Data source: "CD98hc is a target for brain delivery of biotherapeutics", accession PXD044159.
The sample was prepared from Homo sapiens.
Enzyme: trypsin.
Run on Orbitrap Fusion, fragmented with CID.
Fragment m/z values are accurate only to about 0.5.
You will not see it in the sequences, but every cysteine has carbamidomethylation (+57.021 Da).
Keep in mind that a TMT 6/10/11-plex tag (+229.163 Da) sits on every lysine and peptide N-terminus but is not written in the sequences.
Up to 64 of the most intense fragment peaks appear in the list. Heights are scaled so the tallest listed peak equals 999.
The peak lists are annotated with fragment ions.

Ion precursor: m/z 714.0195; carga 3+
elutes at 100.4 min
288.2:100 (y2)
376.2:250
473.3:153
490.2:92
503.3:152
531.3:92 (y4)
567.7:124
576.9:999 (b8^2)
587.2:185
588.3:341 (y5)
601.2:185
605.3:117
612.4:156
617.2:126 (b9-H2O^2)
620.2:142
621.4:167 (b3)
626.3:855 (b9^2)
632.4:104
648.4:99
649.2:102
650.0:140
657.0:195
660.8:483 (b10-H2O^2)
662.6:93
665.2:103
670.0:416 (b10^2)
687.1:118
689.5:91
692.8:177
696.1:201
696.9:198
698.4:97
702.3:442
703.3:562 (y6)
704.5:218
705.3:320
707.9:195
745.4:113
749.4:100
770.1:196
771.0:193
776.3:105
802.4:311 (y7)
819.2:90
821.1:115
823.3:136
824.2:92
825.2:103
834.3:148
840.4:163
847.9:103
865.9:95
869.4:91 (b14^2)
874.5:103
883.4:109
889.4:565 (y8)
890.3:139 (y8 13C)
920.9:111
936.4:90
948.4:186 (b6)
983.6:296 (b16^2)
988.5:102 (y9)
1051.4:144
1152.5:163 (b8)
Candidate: LYDPTEGM[Oxidation]VSVDGQDIR
Reliability: confident
PTMs: oxidation on M8
Formula: C88[13C]4H147N22[15N]O33S
Theoretical neutral mass: 2139.0357 Da
Protein: ATP-dependent translocase ABCB1 (ABCB1, P08183)
Observed mass: 2139.037 Da